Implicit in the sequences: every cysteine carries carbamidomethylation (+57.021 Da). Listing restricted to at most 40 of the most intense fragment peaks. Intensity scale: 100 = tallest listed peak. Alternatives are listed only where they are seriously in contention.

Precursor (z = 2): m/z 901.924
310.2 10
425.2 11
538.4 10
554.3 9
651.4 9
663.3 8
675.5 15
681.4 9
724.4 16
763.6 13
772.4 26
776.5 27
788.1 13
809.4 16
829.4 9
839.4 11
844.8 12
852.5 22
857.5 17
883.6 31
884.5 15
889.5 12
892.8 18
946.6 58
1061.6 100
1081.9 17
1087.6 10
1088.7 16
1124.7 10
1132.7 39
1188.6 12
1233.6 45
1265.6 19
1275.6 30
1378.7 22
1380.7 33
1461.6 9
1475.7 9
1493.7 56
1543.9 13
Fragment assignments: y2 +YK 310.2 | y3 +D 425.2 | y4 +I 538.4 | y5 +H 675.5 | y6 +T 776.5 | y7 +I 889.5 | y8 +G 946.6 | y9 +N[Deamidated] 1061.6 | y10 +A 1132.7 | y11 +T 1233.6 | y12 +F 1380.7 | y13 +Y 1543.9 | y13++ 772.4 | y14++ +C 852.5 | b7 857.5 | b11 1265.6 | b12 +I 1378.7 | b13 +D 1493.7 | y13-H2O++ 763.6 | b6-H2O 724.4 | b7-H2O 839.4 | b13-H2O 1475.7
Interpretation: VCYFTAN[Deamidated]GITHIDYK
Estimated confidence: 99%
PTMs: deamidation on N7
Molecular formula: C82H119N19O25S
Explained intensity: 70%
Measured neutral mass: 1801.833 Da

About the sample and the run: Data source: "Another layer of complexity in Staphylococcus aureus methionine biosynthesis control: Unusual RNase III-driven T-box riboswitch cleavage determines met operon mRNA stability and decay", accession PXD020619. Sample species: Staphylococcus aureus subsp. aureus str. Newman. The study examines how a T-box riboswitch and RNase III/RNase J-mediated RNA decay control the methionine biosynthesis operon metICFE-mdh in Staphylococcus aureus. For proteomics, bacteria grown in chemically defined medium without methionine were given methionine and sampled over time, both for label-free protein quantification and for protein half-life determination by a SILAC-style heavy/light arginine and lysine medium switch. Experimental condition: strain: Newman; material: cells; medium: chemically defined medium without methionine; treatment: methionine addition after methionine deprivation; dose: 10 mM methionine. The peptides come from proteins digested with trypsin. The fragment scans are low resolution (about ±0.5 m/z).